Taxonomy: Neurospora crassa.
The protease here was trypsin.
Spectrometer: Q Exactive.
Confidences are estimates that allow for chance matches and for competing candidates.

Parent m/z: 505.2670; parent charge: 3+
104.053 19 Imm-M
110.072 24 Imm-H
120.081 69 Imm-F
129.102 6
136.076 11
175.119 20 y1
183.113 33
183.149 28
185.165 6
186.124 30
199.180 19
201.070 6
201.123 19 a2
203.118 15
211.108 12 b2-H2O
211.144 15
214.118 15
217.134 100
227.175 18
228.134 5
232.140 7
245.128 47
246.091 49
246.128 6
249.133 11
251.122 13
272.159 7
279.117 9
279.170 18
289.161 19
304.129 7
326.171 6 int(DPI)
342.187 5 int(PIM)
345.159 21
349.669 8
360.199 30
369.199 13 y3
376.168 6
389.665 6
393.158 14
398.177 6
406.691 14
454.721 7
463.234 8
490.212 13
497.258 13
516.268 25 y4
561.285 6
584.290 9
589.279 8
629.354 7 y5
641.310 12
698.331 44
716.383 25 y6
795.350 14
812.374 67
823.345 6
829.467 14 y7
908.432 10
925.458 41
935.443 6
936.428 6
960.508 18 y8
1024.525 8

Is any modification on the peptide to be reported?
The answer is no.

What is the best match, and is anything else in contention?
EVDPIMLSIFGHR - 0.99

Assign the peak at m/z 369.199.
The signal at m/z 369.199 is annotated y3: the last 3 residues (GHR), charge 1+.

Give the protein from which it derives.
5-oxoprolinase (NCU04569, V5INS7), residues 774 to 786.

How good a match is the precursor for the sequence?
Error in ppm: +2.2 (calculated m/z 505.2659).